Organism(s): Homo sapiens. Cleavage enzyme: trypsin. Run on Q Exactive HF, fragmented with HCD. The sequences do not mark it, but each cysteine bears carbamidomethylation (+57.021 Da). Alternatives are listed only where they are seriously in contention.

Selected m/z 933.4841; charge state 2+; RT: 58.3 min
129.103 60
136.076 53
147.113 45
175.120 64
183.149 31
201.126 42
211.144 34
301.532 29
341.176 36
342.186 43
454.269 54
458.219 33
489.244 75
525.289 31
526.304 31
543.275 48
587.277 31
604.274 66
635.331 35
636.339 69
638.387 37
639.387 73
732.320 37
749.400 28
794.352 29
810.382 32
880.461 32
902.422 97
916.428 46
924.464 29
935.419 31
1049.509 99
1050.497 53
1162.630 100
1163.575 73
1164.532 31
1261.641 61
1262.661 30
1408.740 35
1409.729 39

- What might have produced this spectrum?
  VEGTAFVIFGIQDGEQR - 0.99

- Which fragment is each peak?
  y1 at 175.120, a2 at 201.126, b5 at 458.219, y4 at 489.244, b6-H2O at 587.277, y5 at 604.274, y6 at 732.320, y8 at 902.422, precursor-H2O++ at 924.464, y9 at 1049.509, y11 at 1261.641, b12 at 1262.661, y12 at 1408.740